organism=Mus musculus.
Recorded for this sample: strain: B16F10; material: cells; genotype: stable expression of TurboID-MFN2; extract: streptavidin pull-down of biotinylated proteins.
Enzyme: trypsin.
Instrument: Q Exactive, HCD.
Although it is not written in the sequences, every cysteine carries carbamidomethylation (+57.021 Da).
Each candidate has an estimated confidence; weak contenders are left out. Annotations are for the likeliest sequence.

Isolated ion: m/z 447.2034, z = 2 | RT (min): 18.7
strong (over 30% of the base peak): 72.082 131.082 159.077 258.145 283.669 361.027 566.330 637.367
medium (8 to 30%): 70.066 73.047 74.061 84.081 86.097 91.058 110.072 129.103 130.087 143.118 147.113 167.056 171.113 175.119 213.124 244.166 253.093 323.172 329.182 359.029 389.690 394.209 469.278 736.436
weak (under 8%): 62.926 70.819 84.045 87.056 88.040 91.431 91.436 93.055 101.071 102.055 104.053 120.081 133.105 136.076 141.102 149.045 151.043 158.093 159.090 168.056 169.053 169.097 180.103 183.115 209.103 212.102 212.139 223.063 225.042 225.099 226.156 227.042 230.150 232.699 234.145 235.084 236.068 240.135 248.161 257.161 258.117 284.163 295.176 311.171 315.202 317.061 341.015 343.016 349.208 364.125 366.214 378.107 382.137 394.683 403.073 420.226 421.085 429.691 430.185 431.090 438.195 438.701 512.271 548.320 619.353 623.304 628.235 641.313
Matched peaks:
147.113	y1
248.161	y2
349.208	y3
512.271	y4
641.313	y5
389.690	y6++
253.093	b2
382.137	b3
129.103	y1-H2O
130.087	y1-NH3
230.150	y2-H2O
623.304	y5-H2O
235.084	b2-H2O
364.125	b3-H2O
628.235	b5-H2O
88.040	a1
225.099	a2
438.195	prec-H2O++
74.061	immonium T
84.045	immonium E-H2O
84.081	immonium K-NH3
102.055	immonium E
110.072	immonium H
136.076	immonium Y
438.701	prec-H2O++ isotope
Ranking:
#1 DHEYTTK (prob. 90%)
Molecular formula: C38H56N10O15; Matched intensity: 17%; Bonds covered: 6 of 6; Protein: DNA topoisomerase 1 (Top1, Q04750); Protein positions: 267-273; Taxon: Mus musculus; Observed mass: 892.392 Da; Specificity: one end was not made by the enzyme; Stretches of unproven order: none